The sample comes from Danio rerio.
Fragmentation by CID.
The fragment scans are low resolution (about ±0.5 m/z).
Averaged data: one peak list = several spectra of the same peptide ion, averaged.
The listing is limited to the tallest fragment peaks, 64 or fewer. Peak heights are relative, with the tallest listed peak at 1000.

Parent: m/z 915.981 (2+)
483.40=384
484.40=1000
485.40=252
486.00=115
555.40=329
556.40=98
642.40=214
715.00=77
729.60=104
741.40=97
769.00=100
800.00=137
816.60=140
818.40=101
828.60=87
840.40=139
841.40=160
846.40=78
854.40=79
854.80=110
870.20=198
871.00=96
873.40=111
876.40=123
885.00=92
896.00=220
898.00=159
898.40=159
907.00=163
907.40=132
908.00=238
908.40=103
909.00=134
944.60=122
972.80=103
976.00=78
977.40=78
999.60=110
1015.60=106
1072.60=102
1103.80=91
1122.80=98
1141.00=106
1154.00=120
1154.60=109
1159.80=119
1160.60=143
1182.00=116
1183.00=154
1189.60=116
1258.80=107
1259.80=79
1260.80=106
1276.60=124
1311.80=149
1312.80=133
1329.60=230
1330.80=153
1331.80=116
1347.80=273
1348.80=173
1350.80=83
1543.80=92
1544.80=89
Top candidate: SEAVLATSQQSSSAPVLR 0.99
Theoretical neutral mass: 1829.9483 Da | Share of listed intensity explained: 44% | Bond coverage: 9 of 17
Explained peaks: 484.40: y(4); 555.40: y(5); 642.40: y(6); 729.60: y(7); 816.60: y(8); 944.60: y(9); 1072.60: y(10); 1159.80: y(11); 1260.80: y(12); 1015.60: b(10); 1189.60: b(12); 1276.60: b(13); 1347.80: b(14); 741.40: b(8)-H2O; 1258.80: b(13)-H2O; 1329.60: b(14)-H2O; 1543.80: b(16) or y(15); 907.00: prec-H2O++; 485.40: y(4) M+1; 556.40: y(5) M+1; 1259.80: b(13)-H2O M+1; 1348.80: b(14) M+1